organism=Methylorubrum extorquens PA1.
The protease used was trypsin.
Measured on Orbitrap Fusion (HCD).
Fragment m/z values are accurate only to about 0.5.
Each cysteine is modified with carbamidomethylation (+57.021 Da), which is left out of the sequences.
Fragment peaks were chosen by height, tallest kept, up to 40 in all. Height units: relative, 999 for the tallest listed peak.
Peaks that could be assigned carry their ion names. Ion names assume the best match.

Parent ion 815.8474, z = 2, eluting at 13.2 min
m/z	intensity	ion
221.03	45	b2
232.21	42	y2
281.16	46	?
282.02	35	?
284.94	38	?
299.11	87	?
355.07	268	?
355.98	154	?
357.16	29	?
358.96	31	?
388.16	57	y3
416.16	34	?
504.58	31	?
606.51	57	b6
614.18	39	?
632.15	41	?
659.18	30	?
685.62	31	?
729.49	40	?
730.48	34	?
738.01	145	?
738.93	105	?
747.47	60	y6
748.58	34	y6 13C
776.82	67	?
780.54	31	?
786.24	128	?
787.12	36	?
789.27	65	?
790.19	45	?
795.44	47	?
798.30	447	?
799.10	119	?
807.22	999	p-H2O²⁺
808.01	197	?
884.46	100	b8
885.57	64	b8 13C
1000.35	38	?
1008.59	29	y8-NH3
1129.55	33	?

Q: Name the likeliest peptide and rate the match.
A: GYGGRDYDDEDRGR 0.99

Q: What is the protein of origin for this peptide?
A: Uncharacterized protein (BK022_08540, A0A1S1P1Z0), residues 39 to 52.

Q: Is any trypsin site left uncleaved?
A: 2, located after R5 and R12.

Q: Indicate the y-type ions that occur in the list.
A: y2, y3 and y6.

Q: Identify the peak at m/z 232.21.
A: The signal at m/z 232.21 is annotated y2: the last 2 residues (GR), charge 1+.